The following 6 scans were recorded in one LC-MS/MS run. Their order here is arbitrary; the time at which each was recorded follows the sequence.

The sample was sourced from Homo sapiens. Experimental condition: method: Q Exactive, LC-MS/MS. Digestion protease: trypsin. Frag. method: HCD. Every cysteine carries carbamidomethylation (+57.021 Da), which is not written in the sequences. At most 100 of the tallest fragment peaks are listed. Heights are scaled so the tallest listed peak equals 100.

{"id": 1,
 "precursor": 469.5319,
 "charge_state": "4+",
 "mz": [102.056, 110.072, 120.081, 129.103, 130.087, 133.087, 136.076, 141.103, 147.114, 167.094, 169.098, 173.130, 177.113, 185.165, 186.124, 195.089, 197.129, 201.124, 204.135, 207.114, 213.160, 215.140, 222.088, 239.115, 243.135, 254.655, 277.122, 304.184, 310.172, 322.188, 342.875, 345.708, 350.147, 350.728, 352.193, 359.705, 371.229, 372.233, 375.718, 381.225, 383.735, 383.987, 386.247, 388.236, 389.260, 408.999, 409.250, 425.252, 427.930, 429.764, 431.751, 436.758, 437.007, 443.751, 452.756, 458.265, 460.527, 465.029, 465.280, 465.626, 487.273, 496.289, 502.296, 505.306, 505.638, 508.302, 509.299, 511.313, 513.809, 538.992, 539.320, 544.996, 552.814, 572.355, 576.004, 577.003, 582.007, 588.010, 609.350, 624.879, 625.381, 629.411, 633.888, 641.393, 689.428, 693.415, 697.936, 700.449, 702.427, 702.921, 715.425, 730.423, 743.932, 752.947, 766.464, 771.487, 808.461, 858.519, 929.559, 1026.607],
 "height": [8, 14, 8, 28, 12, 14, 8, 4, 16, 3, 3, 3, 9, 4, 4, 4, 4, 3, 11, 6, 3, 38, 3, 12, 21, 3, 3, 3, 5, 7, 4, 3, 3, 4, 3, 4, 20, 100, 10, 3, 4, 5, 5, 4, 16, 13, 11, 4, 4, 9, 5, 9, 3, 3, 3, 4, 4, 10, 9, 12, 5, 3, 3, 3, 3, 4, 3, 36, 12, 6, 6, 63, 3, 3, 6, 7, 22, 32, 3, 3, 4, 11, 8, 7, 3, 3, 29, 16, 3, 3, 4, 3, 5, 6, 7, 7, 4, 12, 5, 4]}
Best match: LETHIRVPASAAGRVIGK [confident]
Assigned peaks: E immonium (102.056); H immonium (110.072); y1-H2O (129.103); y1-NH3 (130.087); int PA-CO (141.103); y1 (147.114); int PA (169.098); int VI-CO (185.165); y2-H2O (186.124); int VP (197.129); y2 (204.135); int VI (213.160); a2 (215.140); int TH (239.115); b2 (243.135); y11³⁺ (342.875); y7²⁺ (350.728); b6²⁺ (375.718); y15⁴⁺ (383.735); y15⁴⁺ 13C (383.987); y8²⁺ (386.247); y16⁴⁺ (408.999); y16⁴⁺ 13C (409.250); b7²⁺ (425.252); y13³⁺ (427.930); y9²⁺ (429.764); precursor-H2O⁴⁺ (465.029); y10²⁺ (465.280); y14³⁺ (465.626); b14³⁺ (487.273); int THIR (508.302); b9²⁺ (509.299); y15³⁺ (511.313); y11²⁺ (513.809); y16³⁺ (544.996); b10²⁺ (552.814); b17³⁺ (577.003); y17³⁺ (588.010); y6 (629.411); y13²⁺ (641.393); y14-NH3²⁺ (689.428); y14²⁺ (697.936); y7 (700.449); y15²⁺ (766.464); y8 (771.487); y9 (858.519); y10 (929.559); y11 (1026.607)
Retention time: 86.2 min

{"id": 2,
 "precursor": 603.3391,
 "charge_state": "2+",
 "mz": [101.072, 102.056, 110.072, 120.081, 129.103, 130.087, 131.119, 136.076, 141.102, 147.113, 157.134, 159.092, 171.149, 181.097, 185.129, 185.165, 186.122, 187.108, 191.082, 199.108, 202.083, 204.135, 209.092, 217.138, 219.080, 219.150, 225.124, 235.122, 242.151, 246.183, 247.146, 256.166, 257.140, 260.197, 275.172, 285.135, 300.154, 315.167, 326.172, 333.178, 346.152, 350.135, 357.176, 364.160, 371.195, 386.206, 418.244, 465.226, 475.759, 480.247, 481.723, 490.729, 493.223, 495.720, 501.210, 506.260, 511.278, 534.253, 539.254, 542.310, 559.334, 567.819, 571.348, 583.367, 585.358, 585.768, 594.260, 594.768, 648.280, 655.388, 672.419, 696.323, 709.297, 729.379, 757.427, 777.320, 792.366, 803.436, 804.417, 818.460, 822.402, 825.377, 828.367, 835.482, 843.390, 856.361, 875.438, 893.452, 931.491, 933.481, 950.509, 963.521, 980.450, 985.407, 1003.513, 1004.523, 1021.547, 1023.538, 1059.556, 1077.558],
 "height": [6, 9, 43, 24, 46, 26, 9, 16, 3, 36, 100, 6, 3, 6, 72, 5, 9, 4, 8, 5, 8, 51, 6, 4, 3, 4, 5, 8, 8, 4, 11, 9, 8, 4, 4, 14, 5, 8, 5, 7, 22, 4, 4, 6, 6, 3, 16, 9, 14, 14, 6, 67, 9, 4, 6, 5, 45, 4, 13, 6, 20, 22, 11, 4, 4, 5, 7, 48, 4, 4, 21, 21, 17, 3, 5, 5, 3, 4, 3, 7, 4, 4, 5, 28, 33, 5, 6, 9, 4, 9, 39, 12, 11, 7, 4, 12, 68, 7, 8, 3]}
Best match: ALADYIRQQK [confident]
Assigned peaks: Q immonium (101.072); y1-H2O (129.103); y1-NH3 (130.087); Y immonium (136.076); y1 (147.113); a2 (157.134); b2 (185.129); b3 (256.166); y2 (275.172); int LAD (300.154); int ADY (350.135); b4 (371.195); y3-NH3 (386.206); y6²⁺ (418.244); y7²⁺ (475.759); a5 (506.260); y8²⁺ (511.278); b5 (534.253); y4-NH3 (542.310); y4 (559.334); y9²⁺ (567.819); y5-NH3 (655.388); y5 (672.419); y6-NH3 (818.460); y6 (835.482); y7-NH3 (933.481); y7 (950.509); y8-NH3 (1004.523); y8 (1021.547); b9 (1059.556)
Retention time: 71.8 min

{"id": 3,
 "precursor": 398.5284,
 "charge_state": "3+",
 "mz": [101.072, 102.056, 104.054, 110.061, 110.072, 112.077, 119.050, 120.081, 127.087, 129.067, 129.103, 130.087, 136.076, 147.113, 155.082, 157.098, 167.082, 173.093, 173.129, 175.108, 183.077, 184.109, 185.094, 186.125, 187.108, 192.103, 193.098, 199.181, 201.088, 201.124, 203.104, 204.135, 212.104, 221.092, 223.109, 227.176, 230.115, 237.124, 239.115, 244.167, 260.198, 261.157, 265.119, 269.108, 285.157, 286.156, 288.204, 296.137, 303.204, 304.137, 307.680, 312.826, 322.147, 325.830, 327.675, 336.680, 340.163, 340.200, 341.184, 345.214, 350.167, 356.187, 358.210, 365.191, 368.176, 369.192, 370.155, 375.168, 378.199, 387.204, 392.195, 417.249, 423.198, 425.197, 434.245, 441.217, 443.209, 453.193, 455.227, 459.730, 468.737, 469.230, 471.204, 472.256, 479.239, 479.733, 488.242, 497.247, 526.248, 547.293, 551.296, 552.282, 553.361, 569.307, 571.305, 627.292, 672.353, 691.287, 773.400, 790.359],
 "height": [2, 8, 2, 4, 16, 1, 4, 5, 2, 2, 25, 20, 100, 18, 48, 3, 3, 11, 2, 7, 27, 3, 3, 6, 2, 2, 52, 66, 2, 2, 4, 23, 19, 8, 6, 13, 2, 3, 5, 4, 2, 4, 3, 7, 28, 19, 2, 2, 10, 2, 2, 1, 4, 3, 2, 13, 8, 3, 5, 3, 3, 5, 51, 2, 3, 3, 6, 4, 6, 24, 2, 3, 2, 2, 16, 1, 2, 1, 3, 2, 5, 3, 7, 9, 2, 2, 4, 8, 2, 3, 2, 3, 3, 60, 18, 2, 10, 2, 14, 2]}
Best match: EAGYTTHMVGK [confident]
Assigned peaks: a1 (102.056); M immonium (104.054); H immonium (110.072); y1-H2O (129.103); y1-NH3 (130.087); Y immonium (136.076); y1 (147.113); a2 (173.093); b2-H2O (183.077); y2-H2O (186.125); y2-NH3 (187.108); b2 (201.088); y2 (204.135); a3 (230.115); y5²⁺ (286.156); y3 (303.204); y8³⁺ (312.826); y6-H2O²⁺ (327.675); y6²⁺ (336.680); int TTH (340.163); int HMV (368.176); int THM (370.155); y7-H2O²⁺ (378.199); y7²⁺ (387.204); int HMVG (425.197); y4 (434.245); y8-H2O²⁺ (459.730); y8²⁺ (468.737); int TTHM (471.204); y9-H2O²⁺ (488.242); y9²⁺ (497.247); y5 (571.305); y6 (672.353); y7 (773.400)
Retention time: 38.4 min

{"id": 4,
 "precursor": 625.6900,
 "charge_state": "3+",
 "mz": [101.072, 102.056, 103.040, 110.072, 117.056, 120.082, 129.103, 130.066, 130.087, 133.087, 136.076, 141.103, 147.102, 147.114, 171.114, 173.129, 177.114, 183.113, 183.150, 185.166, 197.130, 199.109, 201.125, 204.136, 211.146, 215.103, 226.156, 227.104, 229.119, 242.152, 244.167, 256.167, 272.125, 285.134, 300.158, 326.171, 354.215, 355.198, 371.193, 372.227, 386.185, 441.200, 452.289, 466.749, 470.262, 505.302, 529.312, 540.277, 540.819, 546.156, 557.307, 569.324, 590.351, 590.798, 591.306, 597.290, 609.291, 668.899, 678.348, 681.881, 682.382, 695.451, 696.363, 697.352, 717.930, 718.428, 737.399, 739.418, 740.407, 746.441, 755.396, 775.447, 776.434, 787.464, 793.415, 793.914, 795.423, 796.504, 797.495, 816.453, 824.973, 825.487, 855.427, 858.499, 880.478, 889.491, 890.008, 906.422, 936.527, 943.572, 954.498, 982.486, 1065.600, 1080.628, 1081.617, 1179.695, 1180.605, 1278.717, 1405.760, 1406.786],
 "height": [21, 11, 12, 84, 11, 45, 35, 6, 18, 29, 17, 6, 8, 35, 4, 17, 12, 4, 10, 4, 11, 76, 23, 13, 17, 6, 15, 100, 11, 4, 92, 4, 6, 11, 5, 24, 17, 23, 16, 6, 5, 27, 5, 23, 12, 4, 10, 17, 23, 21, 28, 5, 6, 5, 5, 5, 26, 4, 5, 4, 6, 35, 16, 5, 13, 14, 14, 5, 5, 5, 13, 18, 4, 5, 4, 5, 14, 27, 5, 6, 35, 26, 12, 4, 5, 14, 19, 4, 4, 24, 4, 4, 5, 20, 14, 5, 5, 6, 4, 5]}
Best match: PEVDVGVVHFTPLIQPK [confident]
Assigned peaks: Q immonium (101.072); E immonium (102.056); H immonium (110.072); F immonium (120.082); y1-H2O (129.103); y1-NH3 (130.087); y1 (147.114); int PL-CO (183.150); a2 (199.109); int EV-CO (201.125); int PL (211.146); int VD (215.103); y2-H2O (226.156); b2 (227.104); int EV (229.119); int IQ (242.152); y2 (244.167); int VGV (256.167); int DVG (272.125); int HF (285.134); b3 (326.171); y3-H2O (354.215); y3-NH3 (355.198); int VDVG (371.193); y3 (372.227); int HFT (386.185); b4 (441.200); int PLIQ (452.289); b9²⁺ (466.749); b5 (540.277); y9²⁺ (540.819); y10²⁺ (590.351); b11²⁺ (590.798); b6 (597.290); b7-H2O (678.348); y6 (695.451); b7 (696.363); y13²⁺ (717.930); y13²⁺ 13C (718.428); y14²⁺ (775.447); b8 (795.423); y7 (796.504); b15²⁺ (816.453); y15²⁺ (824.973); y16²⁺ (889.491); y8 (943.572); y9 (1080.628); y10 (1179.695); b11 (1180.605)
Retention time: 165.8 min

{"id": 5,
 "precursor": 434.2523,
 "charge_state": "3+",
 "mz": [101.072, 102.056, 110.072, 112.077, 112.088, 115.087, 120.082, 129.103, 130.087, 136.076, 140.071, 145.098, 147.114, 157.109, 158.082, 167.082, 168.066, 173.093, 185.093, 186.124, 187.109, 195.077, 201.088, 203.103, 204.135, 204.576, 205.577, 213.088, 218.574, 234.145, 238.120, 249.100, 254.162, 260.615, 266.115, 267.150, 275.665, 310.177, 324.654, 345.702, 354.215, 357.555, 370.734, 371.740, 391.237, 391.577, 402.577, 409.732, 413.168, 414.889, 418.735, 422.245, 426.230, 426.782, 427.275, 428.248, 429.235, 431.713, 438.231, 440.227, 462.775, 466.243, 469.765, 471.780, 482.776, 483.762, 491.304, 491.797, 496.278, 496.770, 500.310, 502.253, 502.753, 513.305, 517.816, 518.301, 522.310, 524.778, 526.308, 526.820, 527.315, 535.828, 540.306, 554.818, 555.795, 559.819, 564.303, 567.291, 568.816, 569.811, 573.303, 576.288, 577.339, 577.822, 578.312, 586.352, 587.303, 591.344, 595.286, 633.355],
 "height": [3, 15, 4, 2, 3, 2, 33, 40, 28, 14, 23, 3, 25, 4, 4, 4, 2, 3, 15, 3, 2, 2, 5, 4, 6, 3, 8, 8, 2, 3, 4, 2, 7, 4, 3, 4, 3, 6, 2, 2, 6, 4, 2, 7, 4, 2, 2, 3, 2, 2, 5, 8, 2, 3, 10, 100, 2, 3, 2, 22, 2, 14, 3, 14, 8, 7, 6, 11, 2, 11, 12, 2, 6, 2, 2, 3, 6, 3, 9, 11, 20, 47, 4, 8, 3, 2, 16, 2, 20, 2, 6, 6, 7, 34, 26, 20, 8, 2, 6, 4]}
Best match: ETAEIRRQIGK [confident]
Assigned peaks: Q immonium (101.072); a1 (102.056); R-NH3 immonium (112.088); y1-H2O (129.103); y1-NH3 (130.087); int TA-CO (145.098); y1 (147.114); int TA (173.093); y2-H2O (186.124); y2-NH3 (187.109); int AE (201.088); a2 (203.103); y2 (204.135); b2-H2O (213.088); y9³⁺ (357.555); y6-NH3²⁺ (370.734); y10³⁺ (391.237); b4-H2O (413.168); y7-NH3²⁺ (427.275); precursor-H2O³⁺ (428.248); b8-H2O²⁺ (483.762); y8-H2O²⁺ (491.304); y8-NH3²⁺ (491.797); y8²⁺ (500.310); y9-H2O²⁺ (526.820); y9-NH3²⁺ (527.315); y9²⁺ (535.828); b9-H2O²⁺ (540.306); b10-H2O²⁺ (568.816); b10²⁺ (577.822); y10²⁺ (586.352)
Retention time: 32.5 min

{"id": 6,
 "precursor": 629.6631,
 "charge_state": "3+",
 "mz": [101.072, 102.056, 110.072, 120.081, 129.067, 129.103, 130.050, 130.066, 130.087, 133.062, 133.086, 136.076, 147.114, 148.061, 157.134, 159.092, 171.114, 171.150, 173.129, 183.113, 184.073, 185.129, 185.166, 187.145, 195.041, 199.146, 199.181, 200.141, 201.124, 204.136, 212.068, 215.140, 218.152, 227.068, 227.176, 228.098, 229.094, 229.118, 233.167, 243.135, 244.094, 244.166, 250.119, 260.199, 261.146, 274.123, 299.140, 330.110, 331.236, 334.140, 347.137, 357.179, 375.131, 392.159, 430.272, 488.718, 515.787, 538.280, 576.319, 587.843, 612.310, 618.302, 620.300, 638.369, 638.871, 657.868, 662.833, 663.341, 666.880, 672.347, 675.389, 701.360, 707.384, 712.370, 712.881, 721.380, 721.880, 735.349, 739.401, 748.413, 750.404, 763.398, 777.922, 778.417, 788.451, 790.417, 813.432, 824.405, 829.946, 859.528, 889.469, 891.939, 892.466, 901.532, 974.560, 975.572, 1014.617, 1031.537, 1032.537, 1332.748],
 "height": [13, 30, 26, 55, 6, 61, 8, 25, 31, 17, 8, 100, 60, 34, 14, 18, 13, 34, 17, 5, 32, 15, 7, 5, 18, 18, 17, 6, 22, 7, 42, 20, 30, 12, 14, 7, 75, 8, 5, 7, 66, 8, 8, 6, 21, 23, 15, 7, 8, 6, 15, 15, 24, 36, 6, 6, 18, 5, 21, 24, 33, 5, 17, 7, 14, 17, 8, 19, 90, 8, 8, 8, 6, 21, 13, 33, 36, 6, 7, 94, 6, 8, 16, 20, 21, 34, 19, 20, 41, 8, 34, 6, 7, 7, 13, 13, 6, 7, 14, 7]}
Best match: NNYYGTSIDSVRSVLAK [confident]
Assigned peaks: y1-H2O (129.103); y1-NH3 (130.087); Y immonium (136.076); y1 (147.114); y2-H2O (200.141); y2-NH3 (201.124); b2-NH3 (212.068); y2 (218.152); b2 (229.094); y3 (331.236); b3-NH3 (375.131); b3 (392.159); y8²⁺ (430.272); y11²⁺ (587.843); y12²⁺ (638.369); y13-H2O²⁺ (657.868); y13²⁺ (666.880); y14-H2O²⁺ (739.401); y14²⁺ (748.413); y15²⁺ (829.946); y9 (974.560); y9 13C (975.572); y13 (1332.748)
Retention time: 133.7 min